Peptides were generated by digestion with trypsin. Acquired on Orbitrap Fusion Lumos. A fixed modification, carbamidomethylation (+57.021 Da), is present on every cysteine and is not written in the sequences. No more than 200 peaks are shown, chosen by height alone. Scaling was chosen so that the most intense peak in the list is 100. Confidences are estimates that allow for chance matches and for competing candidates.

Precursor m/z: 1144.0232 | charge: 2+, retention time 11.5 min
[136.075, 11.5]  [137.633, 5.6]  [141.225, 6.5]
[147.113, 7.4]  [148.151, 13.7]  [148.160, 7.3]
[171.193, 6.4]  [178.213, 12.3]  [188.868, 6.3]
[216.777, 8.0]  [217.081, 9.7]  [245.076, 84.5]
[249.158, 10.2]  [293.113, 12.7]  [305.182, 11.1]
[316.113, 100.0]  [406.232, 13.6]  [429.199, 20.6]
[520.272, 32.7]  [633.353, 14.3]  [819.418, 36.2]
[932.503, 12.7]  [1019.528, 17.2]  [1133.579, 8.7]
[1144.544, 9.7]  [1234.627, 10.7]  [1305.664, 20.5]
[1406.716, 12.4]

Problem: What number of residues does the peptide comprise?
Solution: 21 residues.

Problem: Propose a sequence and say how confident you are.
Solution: DEAIYECTATNSLGEINTSAK (99%)

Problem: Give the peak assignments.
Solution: 136.075 is Imm-Y, 147.113 is y1, 217.081 is a2, 245.076 is b2, 293.113 is int(YE), 305.182 is y3, 316.113 is b3, 406.232 is y4, 429.199 is b4, 520.272 is y5, 633.353 is y6, 819.418 is y8, 932.503 is y9, 1019.528 is y10, 1133.579 is y11, 1234.627 is y12, 1305.664 is y13, 1406.716 is y14

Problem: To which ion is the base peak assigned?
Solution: What appears at m/z 316.113 is b3, namely the first 3 residues (DEA), charge 1+.

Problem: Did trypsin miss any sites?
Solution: Count: 0.

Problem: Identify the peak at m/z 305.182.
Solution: Peak at m/z 305.182, assigned y3: the last 3 residues (SAK), charge 1+.

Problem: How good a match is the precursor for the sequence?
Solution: We calculate m/z 1144.0234, so the error is -0.1 ppm.